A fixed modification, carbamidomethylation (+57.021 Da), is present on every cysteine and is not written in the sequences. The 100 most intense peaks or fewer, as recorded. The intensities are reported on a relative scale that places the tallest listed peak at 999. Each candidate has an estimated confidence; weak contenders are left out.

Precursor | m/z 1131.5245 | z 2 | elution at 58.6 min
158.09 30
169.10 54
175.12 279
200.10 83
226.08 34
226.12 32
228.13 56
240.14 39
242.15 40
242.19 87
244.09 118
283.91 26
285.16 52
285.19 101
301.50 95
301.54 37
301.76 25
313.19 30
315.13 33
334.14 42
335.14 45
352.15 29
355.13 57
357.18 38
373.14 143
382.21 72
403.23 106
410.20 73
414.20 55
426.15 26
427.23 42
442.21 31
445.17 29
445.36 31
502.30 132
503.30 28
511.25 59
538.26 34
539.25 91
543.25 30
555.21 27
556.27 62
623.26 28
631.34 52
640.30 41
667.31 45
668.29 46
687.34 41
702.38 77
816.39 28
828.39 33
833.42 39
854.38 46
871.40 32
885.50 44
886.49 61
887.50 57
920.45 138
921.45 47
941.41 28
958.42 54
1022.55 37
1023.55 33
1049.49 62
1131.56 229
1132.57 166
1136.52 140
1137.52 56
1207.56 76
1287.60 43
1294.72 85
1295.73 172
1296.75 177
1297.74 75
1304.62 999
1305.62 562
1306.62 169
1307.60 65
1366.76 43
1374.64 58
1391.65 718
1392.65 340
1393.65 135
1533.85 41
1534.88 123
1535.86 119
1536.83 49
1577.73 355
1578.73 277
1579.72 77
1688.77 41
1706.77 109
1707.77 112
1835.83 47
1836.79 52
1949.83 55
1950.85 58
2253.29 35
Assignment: AAGLNEEWSPASESMAEVLDR
Confidence: confident, 99%
Also possible: -
PTMs: none | Molecular formula: C95H148N26O36S | Calculated mass: 2261.0270 Da | Error: +3.3 ppm | Share of listed intensity explained: 70% | Backbone bonds with an ion: 17 of 20 | Measured neutral mass: 2261.034 Da
Peaks accounted for: 175.12 is y1 | 403.23 is y3 | 502.30 is y4 | 631.34 is y5 | 702.38 is y6 | 833.42 is y7 | 920.45 is y8 | 1049.49 is y9 | 1136.52 is y10 | 1207.56 is y11 | 1304.62 is y12 | 1391.65 is y13 | 1577.73 is y14 | 1706.77 is y15 | 1835.83 is y16 | 1949.83 is y17 | 200.10 is b3 | 313.19 is b4 | 427.23 is b5 | 556.27 is b6 | 871.40 is b8 | 958.42 is b9 | 158.09 is y1-NH3 | 816.39 is y7-NH3 | 1287.60 is y12-NH3 | 1688.77 is y15-H2O | 410.20 is b5-NH3 | 538.26 is b6-H2O | 539.25 is b6-NH3 | 667.31 is b7-H2O | 668.29 is b7-NH3 | 941.41 is b9-NH3 | 285.19 is a4 | 169.10 is internal-PA | 226.08 is internal-NE-H2O | 228.13 is internal-LN | 242.15 is internal-AGL | 244.09 is internal-NE | 355.13 is internal-NEE-H2O | 357.18 is internal-LNE | 373.14 is internal-NEE | 414.20 is internal-GLNE | 445.17 is internal-EEW | 503.30 is y4 isotope | 1137.52 is y10 isotope | 1305.62 is y12 isotope | 1306.62 is y12 2nd isotope | 1392.65 is y13 isotope | 1393.65 is y13 2nd isotope | 1578.73 is y14 isotope | 1707.77 is y15 isotope | 1950.85 is y17 isotope

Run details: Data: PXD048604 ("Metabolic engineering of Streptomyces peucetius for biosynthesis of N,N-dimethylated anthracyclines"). The sample was prepared from Streptomyces peucetius subsp. caesius. The peptides result from digestion with trypsin. Run on Q Exactive HF, fragmented with HCD.